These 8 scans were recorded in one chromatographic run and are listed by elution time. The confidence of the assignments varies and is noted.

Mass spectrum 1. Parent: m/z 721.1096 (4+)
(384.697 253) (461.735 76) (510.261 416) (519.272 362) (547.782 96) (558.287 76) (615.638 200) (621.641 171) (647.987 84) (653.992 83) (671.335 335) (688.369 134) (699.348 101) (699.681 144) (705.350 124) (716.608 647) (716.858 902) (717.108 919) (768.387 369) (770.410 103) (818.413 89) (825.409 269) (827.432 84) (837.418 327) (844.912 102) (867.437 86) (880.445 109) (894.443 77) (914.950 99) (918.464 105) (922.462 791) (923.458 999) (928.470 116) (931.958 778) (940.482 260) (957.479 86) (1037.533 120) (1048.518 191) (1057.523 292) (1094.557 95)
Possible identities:
1. EGGKGPRGETGPAGRP(ox)GEVGPPGPP(ox)GPAGEK | 0.30
2. anything else | 0.70
Annotated peaks: 384.697 -> y8 2+, 461.735 -> y10 2+, 510.261 -> y11 2+, 558.287 -> y6, 621.641 -> b20 3+, 653.992 -> b21 3+, 671.335 -> y7, 705.350 -> b23 3+, 716.608 -> p-H2O 4+, 716.858 -> p-NH3 4+, 717.108 -> p-NH3 4+ 13C, 768.387 -> y8, 818.413 -> y26 3+, 825.409 -> y9, 837.418 -> y27 3+, 844.912 -> b18-H2O 2+, 894.443 -> b19-H2O 2+, 922.462 -> y10, 928.470 -> y20 2+, 931.958 -> b20 2+, 1048.518 -> b23-H2O 2+, 1057.523 -> b23 2+

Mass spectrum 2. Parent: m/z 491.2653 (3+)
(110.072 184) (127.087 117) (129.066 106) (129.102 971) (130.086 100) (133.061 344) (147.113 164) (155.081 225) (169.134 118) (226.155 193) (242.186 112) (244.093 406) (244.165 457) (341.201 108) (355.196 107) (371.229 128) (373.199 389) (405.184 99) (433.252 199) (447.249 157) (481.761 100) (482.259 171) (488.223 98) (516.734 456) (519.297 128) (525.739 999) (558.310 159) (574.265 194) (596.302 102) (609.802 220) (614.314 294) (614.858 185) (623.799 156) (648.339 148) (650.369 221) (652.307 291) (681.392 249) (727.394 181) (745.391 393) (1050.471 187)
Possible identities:
1. N(deam)QLKELPEKM(ox)PK | 0.80
2. NQ(deam)LKELPEKM(ox)PK | 0.20
Same sequence; the site is what is uncertain.
Annotated peaks (first sequence): 129.102 -> y1-H2O, 130.086 -> y1-NH3, 147.113 -> y1, 226.155 -> y2-H2O, 244.093 -> b2, 244.165 -> y2, 341.201 -> y6-CH4SO 2+, 355.196 -> b6-H2O 2+, 371.229 -> int. LKE, 373.199 -> y6 2+, 519.297 -> y4, 558.310 -> y9 2+, 596.302 -> b5-H2O, 614.314 -> b5, 614.858 -> y10 2+, 648.339 -> y5, 681.392 -> y6-CH4SO, 727.394 -> b6, 745.391 -> y6

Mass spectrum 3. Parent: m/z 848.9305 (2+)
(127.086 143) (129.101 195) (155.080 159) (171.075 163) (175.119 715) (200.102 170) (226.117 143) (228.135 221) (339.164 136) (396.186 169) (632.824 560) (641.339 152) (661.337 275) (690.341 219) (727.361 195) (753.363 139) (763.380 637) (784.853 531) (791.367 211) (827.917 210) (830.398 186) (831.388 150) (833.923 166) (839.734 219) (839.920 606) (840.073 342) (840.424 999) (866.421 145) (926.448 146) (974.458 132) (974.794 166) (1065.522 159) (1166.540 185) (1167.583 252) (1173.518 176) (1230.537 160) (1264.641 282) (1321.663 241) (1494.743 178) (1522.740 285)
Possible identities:
1. AGVMGPP(ox)GSRGASGPAGVR | 0.40
2. anything else | 0.60
Annotated peaks: 127.086 -> int. GP-CO, 155.080 -> int. GP, 171.075 -> int. P(ox)G, 175.119 -> y1, 226.117 -> int. GPA, 228.135 -> b3, 632.824 -> y14-NH3 2+, 641.339 -> y14 2+, 661.337 -> y15-NH3 2+, 753.363 -> b18-NH3 2+, 839.920 -> p-H2O 2+, 840.424 -> p-NH3 2+, 926.448 -> b10, 1167.583 -> y13-NH3, 1264.641 -> y14-NH3, 1321.663 -> y15-NH3, 1494.743 -> a18, 1522.740 -> b18

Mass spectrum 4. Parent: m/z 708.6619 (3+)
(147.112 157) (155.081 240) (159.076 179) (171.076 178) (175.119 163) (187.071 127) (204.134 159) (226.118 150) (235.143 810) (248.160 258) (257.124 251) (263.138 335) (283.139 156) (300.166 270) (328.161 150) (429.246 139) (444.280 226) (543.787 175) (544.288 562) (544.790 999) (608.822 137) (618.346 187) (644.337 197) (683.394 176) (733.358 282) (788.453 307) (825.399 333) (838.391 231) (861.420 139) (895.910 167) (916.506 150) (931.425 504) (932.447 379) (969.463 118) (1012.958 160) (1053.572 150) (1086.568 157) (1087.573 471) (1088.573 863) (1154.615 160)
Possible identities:
1. VYAC(gsh)EVTHQGLSSPVTK | 0.85
2. anything else | 0.15
Molecular formula: C89H142N24O32S2 | Error: -1.2 ppm | Share of listed intensity explained: 33% | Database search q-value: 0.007 | Residues whose order the peaks leave open: C4-V6, G10-L11, P14-V15
Annotated peaks: 147.112 -> y1, 235.143 -> a2, 248.160 -> y2, 263.138 -> b2, 444.280 -> y4, 618.346 -> y6, 788.453 -> y8, 895.910 -> y14 2+, 916.506 -> y9, 931.425 -> y15 2+, 1012.958 -> y16 2+, 1053.572 -> y10, 1154.615 -> y11

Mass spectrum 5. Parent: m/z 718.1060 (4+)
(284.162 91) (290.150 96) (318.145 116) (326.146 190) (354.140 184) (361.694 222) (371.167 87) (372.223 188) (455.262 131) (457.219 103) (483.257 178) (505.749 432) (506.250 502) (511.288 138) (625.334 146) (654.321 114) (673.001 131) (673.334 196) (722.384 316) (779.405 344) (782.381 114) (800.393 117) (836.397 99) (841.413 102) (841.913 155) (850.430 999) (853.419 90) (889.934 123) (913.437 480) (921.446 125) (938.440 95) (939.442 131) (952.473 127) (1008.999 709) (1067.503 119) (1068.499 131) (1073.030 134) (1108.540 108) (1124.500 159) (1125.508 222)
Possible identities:
1. GANGAP(ox)GIAGAP(ox)GFP(ox)GARGPSGPQGPGGPP(ox)GPK | 0.30
2. anything else | 0.70
Annotated peaks: 284.162 -> y3-NH3, 318.145 -> int. P(ox)GF, 354.140 -> b5-NH3, 361.694 -> y8 2+, 371.167 -> b5, 483.257 -> int. P(ox)GIAGA, 511.288 -> y5, 625.334 -> y7, 654.321 -> b8, 673.001 -> y22 3+, 673.334 -> y22 3+ 13C, 722.384 -> y8, 779.405 -> y9, 782.381 -> b10, 836.397 -> b11-NH3, 841.913 -> y19-NH3 2+, 850.430 -> y19 2+, 853.419 -> b11, 952.473 -> y21 2+, 1008.999 -> y22 2+, 1073.030 -> y24 2+, 1108.540 -> y25 2+

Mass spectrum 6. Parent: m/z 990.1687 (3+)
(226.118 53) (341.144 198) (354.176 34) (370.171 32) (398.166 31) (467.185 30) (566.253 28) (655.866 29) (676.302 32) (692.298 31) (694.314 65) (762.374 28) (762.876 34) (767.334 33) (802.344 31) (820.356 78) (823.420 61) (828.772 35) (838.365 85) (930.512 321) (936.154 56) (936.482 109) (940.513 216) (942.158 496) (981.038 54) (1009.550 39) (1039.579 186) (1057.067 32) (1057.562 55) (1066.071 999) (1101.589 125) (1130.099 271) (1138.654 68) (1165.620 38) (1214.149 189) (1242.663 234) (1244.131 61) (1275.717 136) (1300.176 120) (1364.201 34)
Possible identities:
1. GSPGADGPAGAP(ox)GTPGPQGIAGQRGVVGLP(ox)GQR | 0.35
2. anything else | 0.65
Annotated peaks: 226.118 -> int. PQ, 341.144 -> int. PGAD, 370.171 -> b5, 398.166 -> int. PGADG, 467.185 -> b6-H2O, 655.866 -> y13 2+, 692.298 -> b9-H2O, 767.334 -> b10, 820.356 -> b11-H2O, 838.365 -> b11, 930.512 -> y19 2+, 942.158 -> y31 3+, 981.038 -> y20 2+, 1009.550 -> y21 2+, 1057.067 -> y22-H2O 2+, 1057.562 -> y22-NH3 2+, 1066.071 -> y22 2+, 1101.589 -> y23 2+, 1130.099 -> y24 2+, 1165.620 -> y25 2+, 1214.149 -> y26 2+, 1242.663 -> y27 2+, 1300.176 -> y28 2+, 1364.201 -> y30 2+

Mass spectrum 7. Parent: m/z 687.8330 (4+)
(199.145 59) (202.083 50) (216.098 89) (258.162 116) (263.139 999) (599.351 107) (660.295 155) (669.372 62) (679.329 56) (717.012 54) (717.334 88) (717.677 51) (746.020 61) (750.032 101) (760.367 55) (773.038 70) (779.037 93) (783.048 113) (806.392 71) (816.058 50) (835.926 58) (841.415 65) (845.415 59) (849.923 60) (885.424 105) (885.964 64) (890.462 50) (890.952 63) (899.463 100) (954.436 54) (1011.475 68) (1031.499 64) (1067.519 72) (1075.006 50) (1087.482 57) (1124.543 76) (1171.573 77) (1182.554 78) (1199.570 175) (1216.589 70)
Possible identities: no reliable match

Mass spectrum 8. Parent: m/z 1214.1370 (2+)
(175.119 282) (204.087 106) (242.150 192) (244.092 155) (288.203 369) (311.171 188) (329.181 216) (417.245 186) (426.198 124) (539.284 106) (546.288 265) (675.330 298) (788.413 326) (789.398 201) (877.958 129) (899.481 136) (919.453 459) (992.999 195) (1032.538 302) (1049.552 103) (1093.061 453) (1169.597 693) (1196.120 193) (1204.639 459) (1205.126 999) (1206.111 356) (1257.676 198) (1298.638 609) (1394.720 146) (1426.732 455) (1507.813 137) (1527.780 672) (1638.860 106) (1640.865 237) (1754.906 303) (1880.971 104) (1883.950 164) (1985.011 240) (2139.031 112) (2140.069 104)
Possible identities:
1. LQSLTENLTKEHLMLEEELR isolated at M+1 | 0.99
Molecular formula: C104H176N28O36S | Share of listed intensity explained: 84% | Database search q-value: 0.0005 | Residues whose order the peaks leave open: L1-Q2
Annotated peaks: 175.119 -> y1, 242.150 -> b2, 244.092 -> int. EN, 288.203 -> y2, 311.171 -> b3-H2O, 329.181 -> b3, 417.245 -> y3, 546.288 -> y4, 675.330 -> y5, 788.413 -> y6, 877.958 -> y14 2+, 899.481 -> b8, 919.453 -> y7, 992.999 -> y16 2+, 1032.538 -> y8, 1049.552 -> y17 2+, 1093.061 -> y18 2+, 1169.597 -> y9, 1205.126 -> p-NH3 2+, 1257.676 -> b11, 1298.638 -> y10, 1394.720 -> b12, 1426.732 -> y11, 1507.813 -> b13, 1527.780 -> y12, 1638.860 -> b14, 1640.865 -> y13, 1754.906 -> y14, 1880.971 -> b16, 1883.950 -> y15, 1985.011 -> y16

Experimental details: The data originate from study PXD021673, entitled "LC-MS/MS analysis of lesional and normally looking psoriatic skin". The sample material stems from Homo sapiens. Sample details: material: healthy skin; clinical group: healthy volunteer. The peptides result from digestion with trypsin. Mass spectrometer Q Exactive, fragmentation HCD.